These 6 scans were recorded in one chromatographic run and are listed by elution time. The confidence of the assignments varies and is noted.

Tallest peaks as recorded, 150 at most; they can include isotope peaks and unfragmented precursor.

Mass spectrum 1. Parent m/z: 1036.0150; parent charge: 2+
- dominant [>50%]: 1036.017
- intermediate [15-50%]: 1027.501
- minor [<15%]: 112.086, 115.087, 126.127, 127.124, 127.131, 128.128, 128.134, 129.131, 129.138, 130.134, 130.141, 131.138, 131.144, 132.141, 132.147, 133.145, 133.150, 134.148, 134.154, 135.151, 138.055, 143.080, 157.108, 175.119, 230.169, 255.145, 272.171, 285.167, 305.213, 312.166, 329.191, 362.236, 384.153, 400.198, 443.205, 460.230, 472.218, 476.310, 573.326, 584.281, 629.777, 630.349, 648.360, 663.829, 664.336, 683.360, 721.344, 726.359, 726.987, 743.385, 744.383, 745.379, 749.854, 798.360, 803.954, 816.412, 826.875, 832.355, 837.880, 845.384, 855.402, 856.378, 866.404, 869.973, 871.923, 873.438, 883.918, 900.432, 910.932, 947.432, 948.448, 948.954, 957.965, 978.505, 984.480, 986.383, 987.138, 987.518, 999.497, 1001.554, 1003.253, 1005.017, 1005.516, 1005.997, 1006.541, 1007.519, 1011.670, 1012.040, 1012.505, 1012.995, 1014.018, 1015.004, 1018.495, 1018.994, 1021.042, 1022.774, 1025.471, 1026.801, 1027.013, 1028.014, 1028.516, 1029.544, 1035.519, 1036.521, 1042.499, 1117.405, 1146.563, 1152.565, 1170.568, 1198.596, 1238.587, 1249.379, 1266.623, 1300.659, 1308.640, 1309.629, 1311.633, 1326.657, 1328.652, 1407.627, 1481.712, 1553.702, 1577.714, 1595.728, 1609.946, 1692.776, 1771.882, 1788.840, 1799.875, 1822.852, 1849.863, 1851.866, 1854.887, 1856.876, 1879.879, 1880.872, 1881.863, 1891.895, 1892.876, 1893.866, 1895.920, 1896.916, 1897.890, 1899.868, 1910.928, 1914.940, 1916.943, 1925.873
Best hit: [TMTpro]-GPNGDAGRP[Oxidation]GEP[Oxidation]GLMGPR [weak, 60%]; else [TMTpro]-GPNGDAGRP[Oxidation]GEPGLM[Oxidation]GPR [very weak, 15%]; else something else [very weak, 25%]
These differ only in where the modification sits.
Fragment ions (first sequence):
mz,ion
112.086,Imm-R-NH3
126.127,reporter
127.124,reporter
127.131,reporter
128.128,reporter
128.134,reporter
129.131,reporter
129.138,reporter
130.134,reporter
130.141,reporter
131.138,reporter
131.144,reporter
132.141,reporter
132.147,reporter
133.145,reporter
133.150,reporter
134.148,reporter
134.154,reporter
135.151,reporter
157.108,y1-H2O
175.119,y1
255.145,y2-NH3
272.171,y2
285.167,internal AGR
305.213,tag ion
312.166,y3-NH3
329.191,y3
362.236,b1
384.153,internal PNGD
443.205,y4-NH3
460.230,y4
472.218,internal P[Oxidation]GLMG
573.326,b3
630.349,b4
663.829,y13++
664.336,y13++ 13C
721.344,b12++
726.359,y7-NH3
743.385,y7
744.383,y7 13C
745.379,b5
749.854,b13++
798.360,y16-NH3++
816.412,b6
855.402,y17++
871.923,b15++
873.438,b7
900.432,b16++
948.954,b17++
1012.505,b8-NH3
1025.471,y10-NH3
1027.013,precursor-H2O++
1027.501,precursor-NH3++
1029.544,b8
1036.017,precursor++
1036.521,precursor++ 13C
1042.499,y10
1198.596,y11
1238.587,y12-NH3
1300.659,a11
1308.640,y13-H2O
1309.629,y13-NH3
1311.633,b11-NH3
1326.657,y13
1328.652,b11
1481.712,b13-NH3
1595.728,y16-NH3
1692.776,y17-NH3
1799.875,b16
1879.879,b17-NH3
1880.872,b17-NH3 13C
1881.863,b17-NH3 13C2
1896.916,b17

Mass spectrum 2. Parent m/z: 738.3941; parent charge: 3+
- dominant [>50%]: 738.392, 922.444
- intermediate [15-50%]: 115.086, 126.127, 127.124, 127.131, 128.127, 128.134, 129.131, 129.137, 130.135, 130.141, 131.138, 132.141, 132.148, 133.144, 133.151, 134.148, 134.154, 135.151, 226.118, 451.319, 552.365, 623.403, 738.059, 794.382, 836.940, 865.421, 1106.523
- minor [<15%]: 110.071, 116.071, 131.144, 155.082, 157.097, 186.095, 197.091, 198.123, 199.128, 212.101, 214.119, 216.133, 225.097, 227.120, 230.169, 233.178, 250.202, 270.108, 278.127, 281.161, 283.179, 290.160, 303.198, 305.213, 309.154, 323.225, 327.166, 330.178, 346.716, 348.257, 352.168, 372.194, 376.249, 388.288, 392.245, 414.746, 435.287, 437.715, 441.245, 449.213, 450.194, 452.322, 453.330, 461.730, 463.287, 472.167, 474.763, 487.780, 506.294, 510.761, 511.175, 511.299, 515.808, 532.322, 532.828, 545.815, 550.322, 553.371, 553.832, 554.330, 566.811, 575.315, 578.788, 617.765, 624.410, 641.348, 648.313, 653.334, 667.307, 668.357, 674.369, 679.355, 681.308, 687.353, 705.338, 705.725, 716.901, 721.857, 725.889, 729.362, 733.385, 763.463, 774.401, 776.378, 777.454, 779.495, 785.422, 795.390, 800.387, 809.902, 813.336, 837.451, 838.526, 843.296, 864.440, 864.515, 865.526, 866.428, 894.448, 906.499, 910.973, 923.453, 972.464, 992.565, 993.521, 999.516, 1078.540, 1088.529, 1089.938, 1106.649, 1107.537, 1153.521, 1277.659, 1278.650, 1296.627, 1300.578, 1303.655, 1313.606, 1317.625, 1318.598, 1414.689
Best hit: [TMTpro]-ASSEDAGPSPQ[Deamidated]TRATK[TMTpro] at M+1 [strong, 90%]
Fragment ions:
mz,ion
126.127,reporter
127.124,reporter
127.131,reporter
128.127,reporter
128.134,reporter
129.131,reporter
129.137,reporter
130.135,reporter
130.141,reporter
131.138,reporter
131.144,reporter
132.141,reporter
132.148,reporter
133.144,reporter
133.151,reporter
134.148,reporter
134.154,reporter
135.151,reporter
155.082,internal GP
226.118,internal AGP
227.120,internal AGP 13C
303.198,y3-H2O++
305.213,tag ion
348.257,a1
376.249,b1
435.287,a2
451.319,y1
452.322,y1 13C
463.287,b2
550.322,b3
552.365,y2
553.371,y2 13C
553.832,y7++
554.330,y7++ 13C
623.403,y3
624.410,y3 13C
674.369,y10++
679.355,b4
738.059,precursor+++
738.392,precursor+++ 13C
776.378,b5-H2O
779.495,y4
794.382,b5
795.390,b5 13C
865.421,b6
866.428,b6 13C
894.448,a7
922.444,b7
923.453,b7 13C
992.565,y6-NH3
1088.529,b9-H2O
1106.523,b9
1106.649,y7

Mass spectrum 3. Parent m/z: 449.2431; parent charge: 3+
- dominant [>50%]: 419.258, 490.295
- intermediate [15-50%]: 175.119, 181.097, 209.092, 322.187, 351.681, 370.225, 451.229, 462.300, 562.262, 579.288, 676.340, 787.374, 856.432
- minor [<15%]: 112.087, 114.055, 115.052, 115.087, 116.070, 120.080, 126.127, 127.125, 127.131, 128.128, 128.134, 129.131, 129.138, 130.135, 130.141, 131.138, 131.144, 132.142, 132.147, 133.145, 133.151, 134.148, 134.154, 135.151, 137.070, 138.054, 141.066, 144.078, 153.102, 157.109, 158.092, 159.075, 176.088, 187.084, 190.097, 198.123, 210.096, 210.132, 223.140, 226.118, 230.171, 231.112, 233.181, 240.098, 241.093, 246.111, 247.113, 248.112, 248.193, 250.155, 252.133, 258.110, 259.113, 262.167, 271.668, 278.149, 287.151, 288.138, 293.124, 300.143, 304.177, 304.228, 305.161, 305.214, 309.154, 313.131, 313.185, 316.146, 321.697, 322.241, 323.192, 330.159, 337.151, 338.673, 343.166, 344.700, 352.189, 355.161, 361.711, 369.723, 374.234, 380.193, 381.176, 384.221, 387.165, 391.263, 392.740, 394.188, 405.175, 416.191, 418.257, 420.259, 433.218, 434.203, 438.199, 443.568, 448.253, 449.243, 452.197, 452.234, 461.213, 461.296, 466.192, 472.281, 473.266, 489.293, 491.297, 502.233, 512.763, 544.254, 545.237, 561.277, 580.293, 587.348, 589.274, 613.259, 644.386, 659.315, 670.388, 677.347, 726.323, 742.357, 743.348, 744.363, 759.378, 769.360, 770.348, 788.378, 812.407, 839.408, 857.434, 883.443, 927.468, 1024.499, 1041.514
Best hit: [TMTpro]-NAPT[Dehydrated]PQEFR [strong, 90%]
Fragment ions:
mz,ion
112.087,Imm-R-NH3
120.080,Imm-F
126.127,reporter
127.125,reporter
127.131,reporter
128.128,reporter
128.134,reporter
129.131,reporter
129.138,reporter
130.135,reporter
130.141,reporter
131.138,reporter
131.144,reporter
132.142,reporter
132.147,reporter
133.145,reporter
133.151,reporter
134.148,reporter
134.154,reporter
135.151,reporter
153.102,internal PT[Dehydrated]-CO
157.109,y1-H2O
158.092,y1-NH3
175.119,y1
181.097,internal PT[Dehydrated]
226.118,y3++
240.098,internal QE-H2O
252.133,internal APT[Dehydrated]
258.110,internal QE
278.149,internal PT[Dehydrated]P
304.177,y2-H2O
305.161,y2-NH3
305.214,tag ion
309.154,internal T[Dehydrated]PQ
322.187,y2
323.192,y2 13C
330.159,y5-NH3++
337.151,internal PQE-H2O
338.673,y5++
355.161,internal PQE
380.193,y6++
387.165,internal QEF-H2O
391.263,a1
405.175,internal QEF
419.258,b1
420.259,b1 13C
433.218,y3-H2O
434.203,y3-NH3
438.199,internal T[Dehydrated]PQE
443.568,precursor-NH3+++
449.243,precursor+++
451.229,y3
452.234,y3 13C
462.300,a2
472.281,b2-H2O
473.266,b2-NH3
490.295,b2
491.297,b2 13C
502.233,internal PQEF
561.277,y4-H2O
562.262,y4-NH3
579.288,y4
580.293,y4 13C
587.348,b3
659.315,y5-NH3
670.388,b4
676.340,y5
677.347,y5 13C
742.357,y6-NH3
759.378,y6
839.408,y7-NH3
856.432,y7
857.434,y7 13C
927.468,y8

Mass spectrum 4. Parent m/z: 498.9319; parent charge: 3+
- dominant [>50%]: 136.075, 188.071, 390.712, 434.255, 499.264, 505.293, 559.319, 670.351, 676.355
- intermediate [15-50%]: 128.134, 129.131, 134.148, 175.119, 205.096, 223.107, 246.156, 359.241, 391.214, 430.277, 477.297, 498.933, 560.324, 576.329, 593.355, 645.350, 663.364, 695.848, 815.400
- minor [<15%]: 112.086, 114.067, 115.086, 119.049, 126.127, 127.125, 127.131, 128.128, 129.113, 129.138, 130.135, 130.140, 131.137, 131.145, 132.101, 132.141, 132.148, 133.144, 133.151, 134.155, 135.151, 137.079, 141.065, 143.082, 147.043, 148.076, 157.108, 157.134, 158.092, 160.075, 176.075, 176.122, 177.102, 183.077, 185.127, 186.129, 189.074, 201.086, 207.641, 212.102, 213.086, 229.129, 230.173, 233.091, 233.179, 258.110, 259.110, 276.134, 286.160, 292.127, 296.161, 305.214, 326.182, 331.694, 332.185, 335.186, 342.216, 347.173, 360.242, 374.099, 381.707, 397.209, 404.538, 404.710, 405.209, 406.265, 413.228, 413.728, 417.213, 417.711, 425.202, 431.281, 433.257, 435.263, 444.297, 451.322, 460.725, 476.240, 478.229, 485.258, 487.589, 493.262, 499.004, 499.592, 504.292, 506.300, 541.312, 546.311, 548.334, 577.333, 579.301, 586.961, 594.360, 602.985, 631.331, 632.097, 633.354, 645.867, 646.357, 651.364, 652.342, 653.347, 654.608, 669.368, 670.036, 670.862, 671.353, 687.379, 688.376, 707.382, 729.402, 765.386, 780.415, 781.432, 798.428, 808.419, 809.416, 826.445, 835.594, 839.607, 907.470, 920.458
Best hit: unknown

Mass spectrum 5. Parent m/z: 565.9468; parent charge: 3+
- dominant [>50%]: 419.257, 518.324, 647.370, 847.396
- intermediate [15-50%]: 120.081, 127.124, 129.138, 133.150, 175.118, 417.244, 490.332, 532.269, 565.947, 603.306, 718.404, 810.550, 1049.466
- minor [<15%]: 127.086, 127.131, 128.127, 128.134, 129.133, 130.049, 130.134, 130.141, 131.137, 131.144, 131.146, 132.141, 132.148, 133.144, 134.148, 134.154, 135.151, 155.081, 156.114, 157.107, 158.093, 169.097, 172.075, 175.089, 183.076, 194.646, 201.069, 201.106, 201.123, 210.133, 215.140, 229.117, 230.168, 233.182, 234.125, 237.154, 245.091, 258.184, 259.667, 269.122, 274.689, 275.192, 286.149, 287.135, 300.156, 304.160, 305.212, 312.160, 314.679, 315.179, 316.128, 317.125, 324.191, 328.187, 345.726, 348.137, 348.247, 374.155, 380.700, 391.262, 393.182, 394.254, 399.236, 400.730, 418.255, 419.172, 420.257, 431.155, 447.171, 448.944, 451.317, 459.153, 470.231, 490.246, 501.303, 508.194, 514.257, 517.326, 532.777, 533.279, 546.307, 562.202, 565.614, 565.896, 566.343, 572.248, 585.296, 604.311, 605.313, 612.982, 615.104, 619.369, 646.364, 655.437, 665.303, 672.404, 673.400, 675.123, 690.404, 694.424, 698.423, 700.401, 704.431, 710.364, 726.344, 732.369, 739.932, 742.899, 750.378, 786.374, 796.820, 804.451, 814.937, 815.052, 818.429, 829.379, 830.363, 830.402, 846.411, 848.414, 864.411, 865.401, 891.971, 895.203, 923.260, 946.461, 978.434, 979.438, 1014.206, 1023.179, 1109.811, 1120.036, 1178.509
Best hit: [TMTpro]-NVEAMN[Ammonia-loss]FADIER [moderate, 75%]; else something else [very weak, 25%]
Fragment ions:
mz,ion
120.081,Imm-F
127.124,reporter
127.131,reporter
128.127,reporter
128.134,reporter
129.133,reporter
129.138,reporter
130.134,reporter
130.141,reporter
131.137,reporter
131.144,reporter
131.146,reporter
132.141,reporter
132.148,reporter
133.144,reporter
133.150,reporter
134.148,reporter
134.154,reporter
135.151,reporter
157.107,y1-H2O
158.093,y1-NH3
175.118,y1
201.123,internal VE-CO
229.117,internal VE
245.091,internal N[Ammonia-loss]F
286.149,y2-H2O
287.135,y2-NH3
300.156,internal VEA
304.160,y2
305.212,tag ion
316.128,internal N[Ammonia-loss]FA
391.262,a1
399.236,y3-H2O
417.244,y3
419.257,b1
420.257,b1 13C
431.155,internal N[Ammonia-loss]FAD
447.171,internal AMN[Ammonia-loss]F
490.332,a2
501.303,b2-NH3
514.257,y4-H2O
518.324,b2
532.269,y4
565.947,precursor+++
585.296,y5-H2O
603.306,y5
604.311,y5 13C
619.369,a3
647.370,b3
690.404,a4
700.401,b4-H2O
718.404,b4
732.369,y6-H2O
750.378,y6
829.379,y7-H2O
830.363,y7-NH3
847.396,y7
848.414,precursor++
946.461,b6
978.434,y8
979.438,y8 13C
1049.466,y9
1178.509,y10

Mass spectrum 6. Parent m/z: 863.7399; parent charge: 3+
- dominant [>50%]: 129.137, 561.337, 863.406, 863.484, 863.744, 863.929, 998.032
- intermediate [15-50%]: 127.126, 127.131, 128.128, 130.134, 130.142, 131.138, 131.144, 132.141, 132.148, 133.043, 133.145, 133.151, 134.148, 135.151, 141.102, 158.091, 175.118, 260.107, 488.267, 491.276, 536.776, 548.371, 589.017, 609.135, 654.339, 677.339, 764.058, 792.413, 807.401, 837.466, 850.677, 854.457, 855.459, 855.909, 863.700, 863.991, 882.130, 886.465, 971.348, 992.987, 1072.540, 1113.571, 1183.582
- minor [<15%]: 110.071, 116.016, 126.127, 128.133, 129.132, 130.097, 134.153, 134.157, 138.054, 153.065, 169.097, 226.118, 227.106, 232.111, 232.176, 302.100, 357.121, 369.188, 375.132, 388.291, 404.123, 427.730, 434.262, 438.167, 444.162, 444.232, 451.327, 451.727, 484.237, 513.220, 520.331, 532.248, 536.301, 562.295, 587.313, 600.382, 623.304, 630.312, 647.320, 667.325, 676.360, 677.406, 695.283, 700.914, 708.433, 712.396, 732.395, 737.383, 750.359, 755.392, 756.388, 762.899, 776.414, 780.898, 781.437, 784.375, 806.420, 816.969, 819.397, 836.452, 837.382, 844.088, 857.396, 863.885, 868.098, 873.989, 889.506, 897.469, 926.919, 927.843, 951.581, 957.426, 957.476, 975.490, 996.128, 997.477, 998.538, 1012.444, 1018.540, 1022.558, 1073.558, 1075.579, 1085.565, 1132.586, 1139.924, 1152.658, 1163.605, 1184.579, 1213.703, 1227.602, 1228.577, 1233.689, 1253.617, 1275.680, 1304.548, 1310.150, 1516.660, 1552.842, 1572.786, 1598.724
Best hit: [TMTpro]-EGYTVC[Carbamidomethyl]VDC[Carbamidomethyl]QPPAMN[Deamidated]SVSLR at M+1 [strong, 90%]
Fragment ions:
mz,ion
126.127,reporter
127.126,reporter
127.131,reporter
128.128,reporter
128.133,reporter
129.132,reporter
129.137,reporter
130.134,reporter
130.142,reporter
131.138,reporter
131.144,reporter
132.141,reporter
132.148,reporter
133.043,Imm-C(cam)
133.145,reporter
133.151,reporter
134.148,reporter
134.153,reporter
134.157,reporter
135.151,reporter
158.091,y1-NH3
175.118,y1
375.132,internal C[Carbamidomethyl]VD
404.123,internal DC[Carbamidomethyl]Q
491.276,b2
536.776,y10++
561.337,y5
654.339,b3
676.360,y6
737.383,b4-H2O
755.392,b4
807.401,y7
836.452,b5-H2O
854.457,b5
855.459,b5 13C
857.396,precursor-H2O+++
863.406,precursor+++
863.744,precursor+++ 13C
957.476,y9-H2O
975.490,y9
1072.540,y10
1183.582,y11-NH3
1184.579,y11-NH3 13C
1228.577,b8
1516.660,b10

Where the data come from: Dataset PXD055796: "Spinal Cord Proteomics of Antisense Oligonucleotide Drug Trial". The biological material was derived from Homo sapiens. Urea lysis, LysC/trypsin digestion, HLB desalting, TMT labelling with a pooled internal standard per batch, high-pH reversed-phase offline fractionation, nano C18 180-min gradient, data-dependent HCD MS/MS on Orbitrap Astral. Sample details: run type: fraction series; material: spinal cord tissue; extract: high-pH reversed-phase peptide fraction; fraction: 56. Proteins were cut into peptides with trypsin. The fragmentation method was HCD, and the measurements were made on Orbitrap Astral.